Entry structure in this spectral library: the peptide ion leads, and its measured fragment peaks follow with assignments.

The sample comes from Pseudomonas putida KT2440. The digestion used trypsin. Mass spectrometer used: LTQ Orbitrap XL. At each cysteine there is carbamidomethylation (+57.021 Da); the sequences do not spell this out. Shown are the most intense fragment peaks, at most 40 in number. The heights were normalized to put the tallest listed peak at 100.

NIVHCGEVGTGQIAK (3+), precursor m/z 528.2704
110.071	11	imm(H)
147.112	11	y(1)
155.117	13	?
166.061	6	?
183.112	13	?
200.139	100	a(2)
218.149	15	y(2)
220.106	6	?
228.133	12	b(2)
237.133	27	internal VH
328.691	16	y(7)-H2O²⁺
484.165	6	?
516.310	25	y(5)
583.228	19	?
617.359	21	y(6)
628.808	11	y(12)²⁺
656.368	12	y(7)-H2O
674.384	74	y(7)
678.336	16	y(13)²⁺
773.455	6	y(8)
810.353	59	b(7)
1119.547	14	y(11)
Posterior probability: 99%